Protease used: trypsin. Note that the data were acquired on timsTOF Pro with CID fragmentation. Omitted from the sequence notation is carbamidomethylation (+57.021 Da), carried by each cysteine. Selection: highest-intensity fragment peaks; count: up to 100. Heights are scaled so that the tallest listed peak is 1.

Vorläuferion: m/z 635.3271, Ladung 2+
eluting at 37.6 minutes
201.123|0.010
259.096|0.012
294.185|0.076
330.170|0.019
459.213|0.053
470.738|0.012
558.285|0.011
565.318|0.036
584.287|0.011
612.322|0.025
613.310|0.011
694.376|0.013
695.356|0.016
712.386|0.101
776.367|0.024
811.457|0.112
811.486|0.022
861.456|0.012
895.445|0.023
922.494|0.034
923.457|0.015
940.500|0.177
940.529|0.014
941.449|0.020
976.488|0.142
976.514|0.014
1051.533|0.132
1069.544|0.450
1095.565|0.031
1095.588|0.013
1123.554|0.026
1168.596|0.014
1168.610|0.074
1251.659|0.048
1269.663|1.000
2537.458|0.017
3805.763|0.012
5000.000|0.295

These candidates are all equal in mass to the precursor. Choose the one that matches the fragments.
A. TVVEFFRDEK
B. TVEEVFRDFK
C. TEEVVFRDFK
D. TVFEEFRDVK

B fits best. Tally of matched b and y ions: 4 for A, 13 for B, 10 for C and 4 for D.

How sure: confident
Fragment annotation: b_2 201.12, int EE 259.10, y_2 294.19, b_3 330.17, b_4 459.21, b_5 558.29, y_4 565.32, y_5-H2O 694.38, y_5-NH3 695.36, y_5 712.39, y_6 811.46, b_7 861.46, y_7-H2O 922.49, y_7 940.50, b_8 976.49, y_8-H2O 1051.53, y_8 1069.54, a_9 1095.57, b_9 1123.55, y_9 1168.61, precursor 1269.66